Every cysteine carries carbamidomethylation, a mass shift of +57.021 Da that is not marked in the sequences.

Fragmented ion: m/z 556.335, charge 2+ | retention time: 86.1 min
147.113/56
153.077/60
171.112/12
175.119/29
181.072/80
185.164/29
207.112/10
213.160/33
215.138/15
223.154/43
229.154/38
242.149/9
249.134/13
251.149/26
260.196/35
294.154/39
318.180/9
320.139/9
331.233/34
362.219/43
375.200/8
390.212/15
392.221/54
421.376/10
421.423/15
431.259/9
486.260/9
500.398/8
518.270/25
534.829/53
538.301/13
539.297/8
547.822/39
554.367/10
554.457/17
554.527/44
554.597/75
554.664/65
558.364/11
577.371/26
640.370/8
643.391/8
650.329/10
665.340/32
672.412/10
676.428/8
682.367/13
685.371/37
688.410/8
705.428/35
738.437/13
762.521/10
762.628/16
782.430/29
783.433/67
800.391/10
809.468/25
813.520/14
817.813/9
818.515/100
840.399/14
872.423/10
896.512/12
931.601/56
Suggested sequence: [Carbamyl]-HILQFVAIK (confident, 99%)
PTMs: carbamylation on the N-terminus; Calculated mass: 1110.6550 Da; Share of listed intensity explained: 39%; Protein: ADP-ribose pyrophosphatase, mitochondrial (NUDT9, Q9BW91); Residues: 195-203; Species: Homo sapiens; Residues the ladder does not order: none
Peak labels: y1 (147.113), y2 (260.196), y3 (331.233), y5 (577.371), y6 (705.428), y7 (818.515), y8 (931.601), b1 (181.072), b2 (294.154), b5 (682.367), y6-NH3 (688.410), b4-NH3 (518.270), b5-NH3 (665.340), a1 (153.077), precursor-NH3(2+) (547.822), FVA internal (318.180), QFV internal (375.200)

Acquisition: Sample origin: Homo sapiens. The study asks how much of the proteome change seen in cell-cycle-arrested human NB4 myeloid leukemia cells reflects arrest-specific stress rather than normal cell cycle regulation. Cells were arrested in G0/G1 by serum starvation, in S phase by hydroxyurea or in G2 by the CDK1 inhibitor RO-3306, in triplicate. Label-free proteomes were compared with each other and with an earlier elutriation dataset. Recorded for this sample: strain: NB4; material: cells; medium: RPMI-1640; method: label-free nanoLC-MS/MS, Q Exactive, Top10 HCD. Peptides were produced with trypsin as the protease. Which fragmentation method? HCD.